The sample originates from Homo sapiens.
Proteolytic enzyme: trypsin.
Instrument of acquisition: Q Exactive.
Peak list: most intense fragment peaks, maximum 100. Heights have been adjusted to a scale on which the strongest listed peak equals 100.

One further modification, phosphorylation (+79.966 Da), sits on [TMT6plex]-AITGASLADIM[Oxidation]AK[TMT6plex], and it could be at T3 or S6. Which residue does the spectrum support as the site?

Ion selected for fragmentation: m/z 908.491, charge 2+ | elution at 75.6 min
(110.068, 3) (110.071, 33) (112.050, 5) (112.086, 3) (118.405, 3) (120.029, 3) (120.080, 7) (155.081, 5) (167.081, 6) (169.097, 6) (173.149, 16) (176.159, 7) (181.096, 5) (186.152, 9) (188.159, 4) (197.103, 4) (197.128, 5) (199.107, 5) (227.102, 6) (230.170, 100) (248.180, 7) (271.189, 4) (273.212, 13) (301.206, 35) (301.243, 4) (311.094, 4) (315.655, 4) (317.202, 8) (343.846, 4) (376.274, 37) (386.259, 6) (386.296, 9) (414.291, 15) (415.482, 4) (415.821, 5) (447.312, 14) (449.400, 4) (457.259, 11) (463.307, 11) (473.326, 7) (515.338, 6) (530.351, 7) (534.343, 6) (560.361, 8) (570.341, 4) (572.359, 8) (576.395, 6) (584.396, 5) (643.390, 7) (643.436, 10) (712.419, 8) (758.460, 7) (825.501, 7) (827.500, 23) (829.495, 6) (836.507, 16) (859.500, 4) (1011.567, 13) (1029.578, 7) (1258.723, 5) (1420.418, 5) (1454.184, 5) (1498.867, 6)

Evidence: b3 at 515.338, b4 at 572.359 and b5 at 643.390. Fits S6. Does not fit T3. The modification is located at S6, i.e. [TMT6plex]-AITGAS[Phospho]LADIM[Oxidation]AK[TMT6plex].

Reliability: firm
Peak annotations:
intact tag	230.170
a1	273.212
b1	301.206
y1	376.274
a2	386.296
b2	414.291
y2	447.312
b3	515.338
y3-CH4SO	530.351
b4	572.359
b5	643.390
y4-CH4SO	643.436
b6-H3PO4	712.419
y5-CH4SO	758.460
b7-H3PO4	825.501
y6-CH4SO	829.495
parent-H3PO4(2+)	859.500
b9-H3PO4	1011.567